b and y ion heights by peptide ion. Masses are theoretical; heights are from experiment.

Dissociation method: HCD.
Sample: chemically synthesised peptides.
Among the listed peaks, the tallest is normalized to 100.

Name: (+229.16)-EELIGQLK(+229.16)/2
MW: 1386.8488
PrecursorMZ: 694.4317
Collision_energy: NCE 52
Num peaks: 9
359.21 60 b1
376.28 18 y1
488.26 100 b2
489.36 7 y2
601.34 26 b3
617.42 1 y3
674.44 3 y4
714.42 6 b4
771.45 4 b5

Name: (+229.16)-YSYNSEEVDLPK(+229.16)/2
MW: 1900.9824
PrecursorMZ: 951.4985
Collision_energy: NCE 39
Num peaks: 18
376.28 28 y1
393.23 25 b1
473.33 100 y2
480.27 22 b2
586.41 41 y3
643.33 11 b3
701.44 10 y4
757.37 15 b4
800.51 5 y5
844.40 7 b5
929.55 3 y6
973.45 13 b6
1102.49 17 b7
1145.63 3 y8
1201.56 6 b8
1259.67 1 y9
1316.58 38 b9
1429.67 5 b10

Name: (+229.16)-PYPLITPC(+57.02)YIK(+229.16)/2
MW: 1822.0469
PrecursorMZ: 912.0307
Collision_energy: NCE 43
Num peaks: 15
327.22 11 b1
376.28 74 y1
489.36 27 y2
490.29 100 b2
587.34 15 b3
652.42 18 y3
700.42 53 b4
812.45 8 y4
813.51 23 b5
909.51 44 y5
914.55 10 b6
1010.55 11 y6
1123.64 3 y7
1171.64 1 b8
1333.78 3 y9

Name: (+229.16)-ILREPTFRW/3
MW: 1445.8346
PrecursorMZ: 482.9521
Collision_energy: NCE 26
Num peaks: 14
205.10 11 y1
306.72 44 b3²⁺
343.25 16 b1
353.69 23 y5²⁺
361.20 5 y2
371.24 88 b4²⁺
456.34 16 b2
470.29 19 b6²⁺
508.27 11 y3
543.83 25 b7²⁺
609.31 22 y4
621.88 4 b8²⁺
706.37 100 y5
835.41 23 y6